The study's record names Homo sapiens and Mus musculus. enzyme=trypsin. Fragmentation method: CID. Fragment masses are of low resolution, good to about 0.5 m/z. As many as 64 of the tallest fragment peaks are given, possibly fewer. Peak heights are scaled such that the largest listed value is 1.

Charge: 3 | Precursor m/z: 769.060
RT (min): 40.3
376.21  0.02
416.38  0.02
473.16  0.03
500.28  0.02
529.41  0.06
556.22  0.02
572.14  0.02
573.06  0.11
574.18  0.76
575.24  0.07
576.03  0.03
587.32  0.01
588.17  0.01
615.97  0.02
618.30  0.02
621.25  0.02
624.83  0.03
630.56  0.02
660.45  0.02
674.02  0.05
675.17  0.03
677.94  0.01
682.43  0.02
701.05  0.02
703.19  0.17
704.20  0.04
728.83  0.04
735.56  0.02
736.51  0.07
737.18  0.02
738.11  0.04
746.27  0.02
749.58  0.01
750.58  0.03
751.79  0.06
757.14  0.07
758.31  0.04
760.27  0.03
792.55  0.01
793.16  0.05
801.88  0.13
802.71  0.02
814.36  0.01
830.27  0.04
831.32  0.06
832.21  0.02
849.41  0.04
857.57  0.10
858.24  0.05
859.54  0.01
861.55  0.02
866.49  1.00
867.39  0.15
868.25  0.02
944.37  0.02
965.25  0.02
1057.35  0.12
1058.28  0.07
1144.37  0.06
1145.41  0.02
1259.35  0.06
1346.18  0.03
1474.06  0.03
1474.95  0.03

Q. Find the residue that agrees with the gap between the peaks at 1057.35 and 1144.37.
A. The residue matching the gap of 87.02 is serine (S), residue mass 87.03.

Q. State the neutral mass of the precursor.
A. (m/z − 1.00728) × 3 = 2304.158 Da.

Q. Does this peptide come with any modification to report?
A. Yes. The peptide carries the following: a TMT 6/10/11-plex tag on the N-terminus and a TMT 6/10/11-plex tag on K17.

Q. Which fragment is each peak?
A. 376.21 is y1, 573.06 is b9 2+, 574.18 is y3, 575.24 is y3 iso1, 624.83 is y9 2+, 703.19 is y4, 704.20 is y4 iso1, 728.83 is b12-H2O 2+, 801.88 is b13 2+, 830.27 is b6, 831.32 is y5, 832.21 is y5 iso1, 857.57 is b14-H2O 2+, 866.49 is b14 2+, 944.37 is b7, 1057.35 is b8, 1058.28 is b8 iso1, 1144.37 is b9, 1145.41 is b9 iso1, 1259.35 is b10

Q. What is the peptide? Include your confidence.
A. [+229.1629]-AAQSNENLSDSQQEPTK[+229.1629] [0.99]

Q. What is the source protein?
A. YLP motif-containing protein 1 (Ylpm1, D3YWX2, Mus musculus), residues 894 to 910.

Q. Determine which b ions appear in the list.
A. b6, b7, b8, b9, b10, b13 and b14.